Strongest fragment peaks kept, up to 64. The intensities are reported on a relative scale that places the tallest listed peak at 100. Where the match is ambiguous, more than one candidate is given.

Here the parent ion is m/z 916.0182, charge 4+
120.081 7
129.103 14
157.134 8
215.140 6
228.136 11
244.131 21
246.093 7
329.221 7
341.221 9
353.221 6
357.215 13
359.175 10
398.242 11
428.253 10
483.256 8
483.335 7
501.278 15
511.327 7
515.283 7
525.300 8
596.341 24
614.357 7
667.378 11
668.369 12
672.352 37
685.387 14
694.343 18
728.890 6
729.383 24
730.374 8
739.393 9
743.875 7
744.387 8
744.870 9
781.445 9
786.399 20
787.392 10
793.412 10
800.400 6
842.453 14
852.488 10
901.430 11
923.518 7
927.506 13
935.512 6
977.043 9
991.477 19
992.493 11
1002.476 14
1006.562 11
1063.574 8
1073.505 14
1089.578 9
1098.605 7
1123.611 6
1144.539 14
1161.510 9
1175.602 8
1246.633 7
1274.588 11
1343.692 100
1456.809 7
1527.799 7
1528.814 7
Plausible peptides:
1. TAAIASVAPGISEALIATAVGLGVAIPAAIGYNLHMTR (prob. 90%)
Modifications: none
Precursor mass error: +9.9 ppm
Matched intensity: 49%
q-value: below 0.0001
Protein: TolQ protein (tolQ-1, Q729G3)
Location: 155-192
Measured neutral mass: 3660.044 Da
Ions assigned: 228.136 -> internal NL, 244.131 -> b3, 329.221 -> a4, 341.221 -> internal AVGL, 353.221 -> internal AIPA, 357.215 -> b4, 428.253 -> b5, 515.283 -> b6, 596.341 -> b7-18, 614.357 -> b7, 667.378 -> b8-18, 672.352 -> y12^2, 685.387 -> b8, 728.890 -> y13^2, 842.453 -> y16^2, 927.506 -> y18^2, 977.043 -> y19^2, 991.477 -> y8, 1089.578 -> y22-18^2, 1098.605 -> y22^2, 1175.602 -> y10, 1246.633 -> y11, 1343.692 -> y12, 1527.799 -> y14, 1528.814 -> y14+i

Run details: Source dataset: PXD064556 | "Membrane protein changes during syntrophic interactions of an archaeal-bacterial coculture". The study's record names Nitratidesulfovibrio vulgaris str. Hildenborough and Methanococcus maripaludis S2. Conditions of this sample: material: whole cells; medium: CCMA medium, anaerobic, 37 °C; time: stationary phase. The proteins underwent trypsin digestion. MS instrument: Orbitrap Exploris 480 | fragmentation: HCD.